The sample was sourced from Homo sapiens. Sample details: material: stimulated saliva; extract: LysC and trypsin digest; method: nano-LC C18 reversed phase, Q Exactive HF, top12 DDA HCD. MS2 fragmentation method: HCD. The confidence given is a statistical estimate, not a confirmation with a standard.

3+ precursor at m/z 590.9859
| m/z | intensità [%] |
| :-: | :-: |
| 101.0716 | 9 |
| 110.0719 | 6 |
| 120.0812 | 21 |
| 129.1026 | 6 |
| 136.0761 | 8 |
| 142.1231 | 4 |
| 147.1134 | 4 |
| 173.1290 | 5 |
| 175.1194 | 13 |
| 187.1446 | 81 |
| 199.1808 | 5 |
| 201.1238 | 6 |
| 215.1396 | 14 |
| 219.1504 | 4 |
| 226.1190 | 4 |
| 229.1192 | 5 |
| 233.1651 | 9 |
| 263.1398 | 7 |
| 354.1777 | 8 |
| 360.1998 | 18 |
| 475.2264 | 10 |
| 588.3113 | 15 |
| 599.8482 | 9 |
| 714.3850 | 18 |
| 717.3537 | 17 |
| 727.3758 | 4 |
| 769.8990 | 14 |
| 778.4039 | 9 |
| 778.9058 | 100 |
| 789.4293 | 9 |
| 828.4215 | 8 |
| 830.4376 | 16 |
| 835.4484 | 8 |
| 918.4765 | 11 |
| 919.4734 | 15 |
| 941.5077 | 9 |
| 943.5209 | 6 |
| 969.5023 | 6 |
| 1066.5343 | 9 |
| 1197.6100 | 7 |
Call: TIENN(deam)RVILEIDNAR, probability 80% or TIEN(deam)NRVILEIDNAR, probability 20%
Source protein: Keratin, type I cytoskeletal 13 (KRT13, P13646); Taxon: Homo sapiens; Observed mass: 1769.936 Da
What each peak is for the leading candidate: 778.9058 (y(13)++), 187.1446 (a(2)+), 714.3850 (y(12)++), 360.1998 (y(3)+), 717.3537 (y(6)+), 830.4376 (y(7)+), 588.3113 (y(5)+), 769.8990 (y(13)-H2O++), 215.1396 (b(2)+), 175.1194 (y(1)+), 475.2264 (y(4)+), 599.8482 (y(10)++), 941.5077 (b(8)+), 828.4215 (b(7)+), 835.4484 (y(14)++), 201.1238 (internal-ID-CO), 943.5209 (y(8)+), 229.1192 (internal-ID)